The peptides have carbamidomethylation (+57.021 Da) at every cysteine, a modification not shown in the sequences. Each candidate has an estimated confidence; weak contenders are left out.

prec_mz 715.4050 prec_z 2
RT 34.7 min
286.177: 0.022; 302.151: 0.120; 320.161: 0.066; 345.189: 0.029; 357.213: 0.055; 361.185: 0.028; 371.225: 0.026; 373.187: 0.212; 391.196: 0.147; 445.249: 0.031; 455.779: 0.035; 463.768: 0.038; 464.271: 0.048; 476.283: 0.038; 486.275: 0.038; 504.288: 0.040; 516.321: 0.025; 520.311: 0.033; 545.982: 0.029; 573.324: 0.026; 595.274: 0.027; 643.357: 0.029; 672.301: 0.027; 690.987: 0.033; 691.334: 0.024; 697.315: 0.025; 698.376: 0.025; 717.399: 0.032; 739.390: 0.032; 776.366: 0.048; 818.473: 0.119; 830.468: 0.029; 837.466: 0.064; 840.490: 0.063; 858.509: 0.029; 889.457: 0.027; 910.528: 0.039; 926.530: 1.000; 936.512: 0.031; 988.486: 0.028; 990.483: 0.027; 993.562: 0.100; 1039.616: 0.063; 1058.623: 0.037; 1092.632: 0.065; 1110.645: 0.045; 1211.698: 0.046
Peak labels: 361.185 (y3) | 926.530 (y8) | 463.768 (y8++) | 1039.616 (y9) | 520.311 (y9++) | 1110.645 (y10) | 1211.698 (y11) | 320.161 (b3) | 391.196 (b4) | 504.288 (b5) | 698.376 (y6-H2O) | 1092.632 (y10-H2O) | 302.151 (b3-H2O) | 373.187 (b4-H2O) | 486.275 (b5-H2O) | 476.283 (a5) | 286.177 (internal TAI)
Matches:
- AFTAIPILLEGER	90%
Modified residues: none; Theoretical neutral mass: 1428.7977 Da; Share of listed intensity explained: 63%; Bond coverage: 5 of 12; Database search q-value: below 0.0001; Measured neutral mass: 1428.795 Da

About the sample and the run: The specimen is from Myxococcus xanthus. The proteins underwent trypsin digestion. How were the spectra acquired? On Orbitrap Exploris 480, using HCD.